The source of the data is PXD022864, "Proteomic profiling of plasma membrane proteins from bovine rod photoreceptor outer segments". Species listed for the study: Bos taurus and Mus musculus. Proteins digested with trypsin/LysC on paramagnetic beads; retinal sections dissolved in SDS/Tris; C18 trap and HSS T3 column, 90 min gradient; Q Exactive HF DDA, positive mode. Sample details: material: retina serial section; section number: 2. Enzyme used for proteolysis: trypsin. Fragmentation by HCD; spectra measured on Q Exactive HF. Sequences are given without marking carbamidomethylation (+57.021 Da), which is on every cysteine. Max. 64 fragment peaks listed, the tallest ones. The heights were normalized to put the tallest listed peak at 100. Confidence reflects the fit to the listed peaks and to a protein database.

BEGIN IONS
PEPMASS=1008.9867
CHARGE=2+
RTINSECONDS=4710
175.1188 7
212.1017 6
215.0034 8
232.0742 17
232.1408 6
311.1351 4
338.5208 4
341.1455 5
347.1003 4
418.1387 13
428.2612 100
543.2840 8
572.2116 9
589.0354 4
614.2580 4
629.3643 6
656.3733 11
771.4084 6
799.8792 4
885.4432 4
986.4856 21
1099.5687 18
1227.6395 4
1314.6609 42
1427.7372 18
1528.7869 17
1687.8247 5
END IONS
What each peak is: y1 175.1188, y2 232.1408, y4 428.2612, y5 543.2840, y6 656.3733, y7 771.4084, y8 885.4432, y9 986.4856, y10 1099.5687, y11 1227.6395, y12 1314.6609, y13 1427.7372, y14 1528.7869, b2 232.0742, b4 418.1387, b6-H2O 572.2116, internal CAD 347.1003
Sequence: ACADATLSQITNN[+0.9840]IDPVGR - 90%; else ACADATLSQITN[+0.9840]NIDPVGR - 10%
Modifications: deamidation on N13
Error: +0.3 ppm
Intensity explained: 86%
Backbone bonds with an ion: 15 of 18
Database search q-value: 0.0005
Measured neutral mass: 2015.959 Da
Order taken from the database: A1-C2, A3-D4, P16-V17